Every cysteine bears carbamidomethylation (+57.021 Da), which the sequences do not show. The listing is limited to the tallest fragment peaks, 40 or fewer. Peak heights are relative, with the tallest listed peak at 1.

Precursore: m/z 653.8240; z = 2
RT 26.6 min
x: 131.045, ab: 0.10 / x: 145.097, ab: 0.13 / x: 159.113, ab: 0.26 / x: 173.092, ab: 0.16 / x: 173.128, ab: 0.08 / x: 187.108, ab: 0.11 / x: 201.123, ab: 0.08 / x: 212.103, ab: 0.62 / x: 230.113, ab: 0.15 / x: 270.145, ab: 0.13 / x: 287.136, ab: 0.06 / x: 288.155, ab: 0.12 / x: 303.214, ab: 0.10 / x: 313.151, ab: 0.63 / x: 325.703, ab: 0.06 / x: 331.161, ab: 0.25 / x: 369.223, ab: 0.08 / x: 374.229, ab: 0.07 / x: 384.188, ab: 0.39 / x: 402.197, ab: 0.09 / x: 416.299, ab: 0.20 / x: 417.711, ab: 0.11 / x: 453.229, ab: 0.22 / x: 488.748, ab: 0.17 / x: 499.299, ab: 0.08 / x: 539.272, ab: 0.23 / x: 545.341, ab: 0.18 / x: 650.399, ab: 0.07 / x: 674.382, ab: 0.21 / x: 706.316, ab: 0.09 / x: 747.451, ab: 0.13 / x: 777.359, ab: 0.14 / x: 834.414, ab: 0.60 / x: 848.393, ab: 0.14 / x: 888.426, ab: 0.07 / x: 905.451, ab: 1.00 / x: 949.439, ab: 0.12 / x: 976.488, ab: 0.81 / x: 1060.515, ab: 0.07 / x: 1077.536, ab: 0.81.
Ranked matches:
1. [Carbamyl]-SVTAACEELRK 0.99
Modified residues: carbamylation on the N-terminus
Molecular formula: C52H91N17O20S
Mass error: -1.0 ppm
Bond coverage: 9 of 10
Protein's organism: Homo sapiens
Precursor neutral mass: 1305.633 Da
Peak assignments: 131.045 = b1, 145.097 = internal TA-28, 173.092 = internal TA, 173.128 = internal VT-28, 201.123 = internal VT, 212.103 = b2-18, 230.113 = b2, 303.214 = y2, 313.151 = b3-18, 331.161 = b3, 384.188 = b4-18, 402.197 = b4, 416.299 = y3, 417.711 = y6^2+, 453.229 = y7^2+, 488.748 = y8^2+, 539.272 = y9^2+, 545.341 = y4, 674.382 = y5, 834.414 = y6, 888.426 = y7-17, 905.451 = y7, 976.488 = y8, 1060.515 = y9-17, 1077.536 = y9

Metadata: This sample is of Homo sapiens origin. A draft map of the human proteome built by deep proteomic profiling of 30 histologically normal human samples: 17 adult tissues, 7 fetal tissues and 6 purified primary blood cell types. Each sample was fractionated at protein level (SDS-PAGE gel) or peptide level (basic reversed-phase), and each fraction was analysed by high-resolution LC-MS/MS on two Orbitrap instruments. Experimental condition: clinical group: histologically normal; time: adult; material: monocytes; extract: basic reversed-phase peptide fractionation; method: basic reversed-phase fractionation, LTQ Orbitrap Elite; fraction: 13. Fragmentation by HCD.